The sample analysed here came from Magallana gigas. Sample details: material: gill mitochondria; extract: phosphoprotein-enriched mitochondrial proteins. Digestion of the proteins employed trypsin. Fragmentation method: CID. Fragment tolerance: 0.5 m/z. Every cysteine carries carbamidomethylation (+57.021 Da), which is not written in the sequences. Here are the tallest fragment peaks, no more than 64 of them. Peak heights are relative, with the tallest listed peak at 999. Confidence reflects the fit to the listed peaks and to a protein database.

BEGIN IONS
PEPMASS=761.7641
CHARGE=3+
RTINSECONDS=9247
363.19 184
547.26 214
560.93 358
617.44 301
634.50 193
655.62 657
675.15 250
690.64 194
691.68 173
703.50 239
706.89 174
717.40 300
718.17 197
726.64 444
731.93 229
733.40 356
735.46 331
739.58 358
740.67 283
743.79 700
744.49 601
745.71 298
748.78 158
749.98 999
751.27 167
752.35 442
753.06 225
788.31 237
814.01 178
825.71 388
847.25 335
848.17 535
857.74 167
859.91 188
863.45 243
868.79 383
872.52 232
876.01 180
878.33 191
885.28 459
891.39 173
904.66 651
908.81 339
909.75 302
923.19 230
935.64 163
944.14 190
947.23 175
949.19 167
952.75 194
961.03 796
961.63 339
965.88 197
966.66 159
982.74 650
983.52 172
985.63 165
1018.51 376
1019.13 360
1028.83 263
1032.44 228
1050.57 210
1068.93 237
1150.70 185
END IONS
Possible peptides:
1) TILKNPQIVLLDEATSALDTK, probability 99%
PTMs: none
Theoretical neutral mass: 2282.2733 Da
Explained intensity: 26%
Backbone bonds with an ion: 12 of 20
Measured neutral mass: 2282.270 Da
Residues the ladder does not order: T1-I2, L3-N5, P6-L10, T20-K21
What each peak is: 961.03 b18++ | 904.66 b17++ | 825.71 b15++ | 1018.51 b19++ | 560.93 b10++ | 739.58 b13++ | 735.46 y7+ | 617.44 b11++ | 675.15 b12++ | 547.26 y5+ | 1050.57 y10+ | 690.64 y19+++ | 634.50 y6+ | 363.19 y3+ | 857.74 y16++ | 935.64 y9+